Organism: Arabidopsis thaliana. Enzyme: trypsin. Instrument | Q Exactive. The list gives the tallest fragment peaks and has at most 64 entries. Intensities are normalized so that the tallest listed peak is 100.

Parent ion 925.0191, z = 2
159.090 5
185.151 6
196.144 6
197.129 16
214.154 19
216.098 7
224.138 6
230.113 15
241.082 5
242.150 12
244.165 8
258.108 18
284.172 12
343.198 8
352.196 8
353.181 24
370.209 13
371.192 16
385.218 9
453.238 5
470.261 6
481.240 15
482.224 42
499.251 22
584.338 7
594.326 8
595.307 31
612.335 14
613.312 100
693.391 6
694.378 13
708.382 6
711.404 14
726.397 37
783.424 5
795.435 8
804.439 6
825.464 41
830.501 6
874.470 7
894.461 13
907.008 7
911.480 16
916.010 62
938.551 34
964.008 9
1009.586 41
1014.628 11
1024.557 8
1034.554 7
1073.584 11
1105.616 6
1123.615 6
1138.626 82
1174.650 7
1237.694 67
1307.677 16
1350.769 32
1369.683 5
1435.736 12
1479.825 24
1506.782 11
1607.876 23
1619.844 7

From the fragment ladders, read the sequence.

Neutral precursor mass: 1848.024 Da, from m/z 925.0191 at charge 2+.

In the y series, reading runs from the C-terminus and begins at water plus a proton (19.018):
y2 284.172: +265.154 = perhaps H + K (order unknown)
y3 385.218: +101.046 = T
y5 613.312: +228.094 = perhaps D + L/I, or E + V, or M + P, or N + N (order unknown)
y6 726.397: +113.085 = L/I
y7 825.464: +99.067 = V
y8 938.551: +113.087 = L/I
y9 1009.586: +71.035 = A
y10 1138.626: +129.040 = E
y11 1237.694: +99.068 = V
y12 1350.769: +113.075 = L/I
y13 1479.825: +129.056 = E
y14 1607.876: +128.051 = Q
How far from the last y ion to MH+? 241.15 = perhaps L/I + Q (order unknown)

In the b series, reading runs from the N-terminus and begins at a proton (1.007):
b2 242.150: +241.143 = perhaps L/I + Q (order unknown)
b3 370.209: +128.059 = Q
b4 499.251: +129.042 = E
b5 612.335: +113.084 = L/I
b6 711.404: +99.069 = V
b8 911.480: +200.076 = perhaps A + E, or C + P (order unknown)
b9 1024.557: +113.077 = L/I

From these steps alone: [241.143]QELVEALVL[228.094]T[265.154]. Leu and Ile weigh the same, so both are written L.

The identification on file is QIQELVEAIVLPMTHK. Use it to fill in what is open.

QI accounts for the 241.143 gap (calc. 241.143).
PM accounts for the 228.094 gap (calc. 228.093).
HK accounts for the 265.154 gap (calc. 265.154).
Peptide mass: 1848.018 Da (calculated).

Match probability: 0.99
Peaks accounted for:
a2	214.154
b2-H2O	224.138
int(QE-CO)	230.113
b2	242.150
int(QE)	258.108
y2	284.172
b3-H2O	352.196
b3-NH3	353.181
b3	370.209
int(IQE)	371.192
y3	385.218
int(QELV)	470.261
b4-H2O	481.240
b4-NH3	482.224
b4	499.251
a5	584.338
b5-H2O	594.326
b5-NH3	595.307
b5	612.335
y5	613.312
b6-H2O	693.391
b6-NH3	694.378
y6-H2O	708.382
b6	711.404
y6	726.397
y14-H2O 2+	795.435
y14 2+	804.439
y7	825.464
b8-NH3	894.461
b8	911.480
precursor-H2O 2+	916.010
y8	938.551
y9	1009.586
b9	1024.557
b10-H2O	1105.616
y10	1138.626
y11	1237.694
y12	1350.769
y13	1479.825
y14	1607.876